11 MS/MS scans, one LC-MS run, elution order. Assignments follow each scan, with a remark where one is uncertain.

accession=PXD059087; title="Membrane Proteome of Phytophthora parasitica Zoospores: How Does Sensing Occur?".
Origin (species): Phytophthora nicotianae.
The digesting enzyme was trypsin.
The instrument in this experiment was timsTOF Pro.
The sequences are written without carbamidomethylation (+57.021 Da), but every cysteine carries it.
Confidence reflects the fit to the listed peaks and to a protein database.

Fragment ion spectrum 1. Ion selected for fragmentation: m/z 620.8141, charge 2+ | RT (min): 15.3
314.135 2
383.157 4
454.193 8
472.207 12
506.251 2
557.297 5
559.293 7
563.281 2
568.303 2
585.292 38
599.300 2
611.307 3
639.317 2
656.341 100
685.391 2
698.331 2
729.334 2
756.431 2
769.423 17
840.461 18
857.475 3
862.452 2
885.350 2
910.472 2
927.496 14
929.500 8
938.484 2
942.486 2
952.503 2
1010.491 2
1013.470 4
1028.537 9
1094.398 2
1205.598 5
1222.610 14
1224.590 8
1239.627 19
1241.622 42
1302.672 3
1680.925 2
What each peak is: b3 314.135, b4-H2O 383.157, b5-H2O 454.193, b5 472.207, a6 557.297, y5 559.293, b6 585.292, y6-NH3 639.317, y6 656.341, y7 769.423, y8 840.461, y9-NH3 910.472, y9 927.496, y10 1028.537
Best match: DPTSALPPASER (near certain, 99%)
Modifications: none; Chemical formula: C52H85N15O20; Matched intensity: 63%; Observed mass: 1239.614 Da

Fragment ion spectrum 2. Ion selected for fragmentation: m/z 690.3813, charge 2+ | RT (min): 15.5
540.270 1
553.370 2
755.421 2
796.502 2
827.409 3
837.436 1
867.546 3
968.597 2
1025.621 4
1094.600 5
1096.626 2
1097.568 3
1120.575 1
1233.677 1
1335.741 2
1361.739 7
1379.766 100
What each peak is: y5 553.370, y7 796.502, b9 827.409, y8 867.546, y9 968.597, y10 1025.621, y11 1096.626, b12 1120.575, b13 1233.677, parent 1379.766
Best match: [-17.0265]-QATAGTASRPPVLK (very likely, 90%)
Modifications: cyclisation to pyroglutamate on the N-terminus; Chemical formula: C60H102N18O19; Matched intensity: 85%; Observed mass: 1378.748 Da

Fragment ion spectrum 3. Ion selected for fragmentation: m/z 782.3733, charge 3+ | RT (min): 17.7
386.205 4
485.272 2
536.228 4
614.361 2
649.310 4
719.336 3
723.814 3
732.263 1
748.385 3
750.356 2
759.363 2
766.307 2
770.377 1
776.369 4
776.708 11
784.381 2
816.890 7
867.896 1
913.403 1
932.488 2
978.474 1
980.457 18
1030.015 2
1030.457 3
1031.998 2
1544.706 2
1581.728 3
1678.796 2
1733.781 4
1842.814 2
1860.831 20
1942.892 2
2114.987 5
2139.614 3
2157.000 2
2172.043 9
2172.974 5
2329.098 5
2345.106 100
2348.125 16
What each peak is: b5 386.205, b6 485.272, y5 536.228, y6 649.310, y7 748.385, parent-H2O 3+ 776.369, parent-NH3 3+ 776.708, b9-NH3 784.381, y18 2+ 980.457, y14 1544.706, b17-H2O 1678.796, y17-H2O 1842.814, y17 1860.831, y18-NH3 1942.892, y21 2172.974, parent 2345.106
Best match: ATGGVVQTSVHDM[+15.9949]NPSVLGSCGR (very likely, 90%)
Modifications: oxidation on M13; Chemical formula: C94H157N31O35S2; Matched intensity: 70%; Observed mass: 2344.098 Da

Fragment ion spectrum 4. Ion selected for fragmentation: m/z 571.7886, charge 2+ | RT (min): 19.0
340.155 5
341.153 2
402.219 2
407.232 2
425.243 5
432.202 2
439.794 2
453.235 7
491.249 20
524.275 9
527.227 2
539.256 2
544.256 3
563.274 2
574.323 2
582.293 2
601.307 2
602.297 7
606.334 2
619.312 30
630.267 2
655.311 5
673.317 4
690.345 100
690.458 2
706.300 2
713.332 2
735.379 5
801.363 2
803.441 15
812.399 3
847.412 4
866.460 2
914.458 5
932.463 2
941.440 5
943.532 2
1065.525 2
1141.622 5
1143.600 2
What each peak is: b3 340.155, y8 2+ 402.219, a4 425.243, b4 453.235, y5 491.249, b5 524.275, parent-NH3 2+ 563.274, y6-H2O 601.307, y6 619.312, y7-NH3 673.317, y7 690.345, y8 803.441, y9-H2O 914.458, y9 932.463
Best match: [-17.0265]-QVEIAQSEGAK (near certain, 99%)
Modifications: cyclisation to pyroglutamate on the N-terminus; Chemical formula: C48H79N13O19; Matched intensity: 74%; Observed mass: 1141.563 Da

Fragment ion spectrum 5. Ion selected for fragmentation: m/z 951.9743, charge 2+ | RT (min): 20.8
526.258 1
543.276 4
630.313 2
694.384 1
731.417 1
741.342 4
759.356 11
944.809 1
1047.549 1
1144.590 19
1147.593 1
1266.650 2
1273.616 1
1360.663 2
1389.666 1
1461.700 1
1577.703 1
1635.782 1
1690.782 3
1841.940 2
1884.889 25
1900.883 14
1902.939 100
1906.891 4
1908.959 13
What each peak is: b5-NH3 526.258, b5 543.276, b6 630.313, y6 731.417, b7-H2O 741.342, b7 759.356, y9 1047.549, y10 1144.590, y11 1273.616, y12 1360.663, y13 1461.700, y15 1690.782, parent 1902.939
Best match: VIDNTSEPSDNTQELIK (very likely, 90%)
Modifications: none; Chemical formula: C79H131N21O33; Matched intensity: 69%; Observed mass: 1901.934 Da

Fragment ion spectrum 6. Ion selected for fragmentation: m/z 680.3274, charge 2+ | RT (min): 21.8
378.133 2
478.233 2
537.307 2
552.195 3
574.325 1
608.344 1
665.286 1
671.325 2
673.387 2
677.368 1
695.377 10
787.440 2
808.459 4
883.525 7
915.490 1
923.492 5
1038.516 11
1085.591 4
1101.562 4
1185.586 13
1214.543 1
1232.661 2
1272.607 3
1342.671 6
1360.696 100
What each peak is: internal FDD 378.133, y4 537.307, b5 552.195, y5 608.344, b6 665.286, parent-H2O 2+ 671.325, y6-H2O 677.368, y6 695.377, y7 808.459, y8 923.492, y9 1038.516, y10 1185.586, y11 1272.607
Best match: SSFDDISAFKDK (near certain, 99%)
Modifications: none; Chemical formula: C60H90N14O22; Matched intensity: 31%; Observed mass: 1358.640 Da
Further peaks fit a co-eluting peptide: KFSDPIVQADIK, charge 2, m/z 680.88; its peaks: b4 478.233, y5 574.325, b7 787.440, y8 883.525, y10 1085.591, b10 1101.562, y11 1232.661

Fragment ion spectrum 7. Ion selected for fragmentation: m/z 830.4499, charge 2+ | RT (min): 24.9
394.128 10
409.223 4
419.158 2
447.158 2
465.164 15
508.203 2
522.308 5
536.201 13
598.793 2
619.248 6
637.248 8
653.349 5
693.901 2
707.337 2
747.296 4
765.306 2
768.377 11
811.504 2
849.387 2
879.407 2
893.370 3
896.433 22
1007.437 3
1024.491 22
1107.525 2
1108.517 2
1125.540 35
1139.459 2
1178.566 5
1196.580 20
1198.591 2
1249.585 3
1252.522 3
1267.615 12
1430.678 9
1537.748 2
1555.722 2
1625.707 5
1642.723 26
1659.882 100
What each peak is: y13 2+ 693.901, y8 811.504, b8 849.387, b12-NH3 1198.591, parent 1659.882
Best match: DASPNHNIPGVLLANK (toss-up, 60%); something else (toss-up, 40%)
Observed mass: 1658.885 Da
Further peaks fit a co-eluting peptide: DDYAATQQDMLYAR, charge 2, m/z 830.87; its peaks: b4 465.164, b5 536.201, b6 637.248, b7 765.306, y7 896.433, y8 1024.491, y9 1125.540, y10 1196.580, b11 1252.522, y11 1267.615, y12 1430.678

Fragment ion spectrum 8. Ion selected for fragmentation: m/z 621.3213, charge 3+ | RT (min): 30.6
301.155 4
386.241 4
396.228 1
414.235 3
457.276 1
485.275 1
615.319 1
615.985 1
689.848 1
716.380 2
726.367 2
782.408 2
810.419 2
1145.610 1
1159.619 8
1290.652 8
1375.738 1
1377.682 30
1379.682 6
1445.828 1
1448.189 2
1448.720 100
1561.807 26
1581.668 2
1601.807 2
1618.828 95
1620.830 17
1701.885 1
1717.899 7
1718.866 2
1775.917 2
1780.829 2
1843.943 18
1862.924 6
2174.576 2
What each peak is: b4 301.155, a5 386.241, b5-H2O 396.228, b5 414.235, a6 457.276, b6 485.275, parent-H2O 3+ 615.319, y6 716.380, y10 1159.619, y11 1290.652, y12 1377.682, y13 1448.720, y14 1561.807, y15-NH3 1601.807, y15 1618.828, y16 1717.899
Best match: SGVGIASMGVMRPELAMR (very likely, 90%)
Modifications: none; Chemical formula: C77H136N24O23S3; Matched intensity: 80%; Observed mass: 1860.942 Da

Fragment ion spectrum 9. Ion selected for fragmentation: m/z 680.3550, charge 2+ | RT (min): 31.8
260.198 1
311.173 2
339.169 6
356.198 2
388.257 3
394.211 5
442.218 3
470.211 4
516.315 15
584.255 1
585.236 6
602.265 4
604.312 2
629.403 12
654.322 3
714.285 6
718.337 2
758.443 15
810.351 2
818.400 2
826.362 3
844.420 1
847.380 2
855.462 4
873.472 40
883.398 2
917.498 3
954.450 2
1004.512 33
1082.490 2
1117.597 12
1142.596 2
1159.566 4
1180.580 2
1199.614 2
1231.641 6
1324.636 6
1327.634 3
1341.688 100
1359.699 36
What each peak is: y2 260.198, b3-NH3 339.169, b3 356.198, y3 388.257, b4-NH3 470.211, y5 516.315, b5-H2O 584.255, b5-NH3 585.236, b5 602.265, y6 629.403, b6-NH3 714.285, y7 758.443, y8-H2O 855.462, y8 873.472, b8-H2O 883.398, y9 1004.512, b10-H2O 1082.490, y10 1117.597, y11 1231.641, parent 1359.699
Best match: QNLMDEIGAQIK (near certain, 99%)
Modifications: none; Chemical formula: C57H98N16O20S; Matched intensity: 58%; Observed mass: 1358.695 Da

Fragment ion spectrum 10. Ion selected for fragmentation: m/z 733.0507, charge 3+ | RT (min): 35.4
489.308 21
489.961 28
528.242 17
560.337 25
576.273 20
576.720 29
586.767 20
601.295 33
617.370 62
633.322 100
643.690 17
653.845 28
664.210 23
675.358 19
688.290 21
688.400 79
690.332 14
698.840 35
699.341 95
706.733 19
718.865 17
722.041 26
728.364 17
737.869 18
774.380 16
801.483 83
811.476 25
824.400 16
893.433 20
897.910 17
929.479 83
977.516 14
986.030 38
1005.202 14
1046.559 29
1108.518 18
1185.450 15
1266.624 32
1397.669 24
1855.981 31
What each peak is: y5 489.308, y6 560.337, y7 617.370, b12 2+ 633.322, y8 688.400, b13-NH3 2+ 690.332, b13 2+ 698.840, y9 801.483, y11 1046.559, y19 1855.981
Best match: DLIIVAHSMGNNMLAGALATGK (very likely, 90%)
Modifications: none; Chemical formula: C94H161N27O29S2; Matched intensity: 38%; Observed mass: 2196.130 Da

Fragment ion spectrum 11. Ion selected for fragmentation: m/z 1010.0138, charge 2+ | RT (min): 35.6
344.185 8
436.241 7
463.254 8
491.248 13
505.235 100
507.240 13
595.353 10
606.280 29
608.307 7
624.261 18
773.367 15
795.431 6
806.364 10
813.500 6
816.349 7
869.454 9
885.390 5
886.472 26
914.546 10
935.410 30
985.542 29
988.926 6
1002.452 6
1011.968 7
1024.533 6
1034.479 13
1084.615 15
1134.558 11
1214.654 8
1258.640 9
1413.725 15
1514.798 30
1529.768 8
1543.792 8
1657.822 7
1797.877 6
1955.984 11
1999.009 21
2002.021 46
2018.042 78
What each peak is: b3 344.185, b4 491.248, y4 505.235, y5 606.280, y7 806.364, b8-NH3 869.454, b8 886.472, y8 935.410, b9 985.542, y9 1034.479, b10 1084.615, b13 1413.725, b14 1514.798, y15-H2O 1657.822
Best match: TELFPANIVVEEATPM[+15.9949]EL (very likely, 90%)
Modifications: oxidation on M16; Chemical formula: C90H143N19O31S; Matched intensity: 49%; Observed mass: 2018.013 Da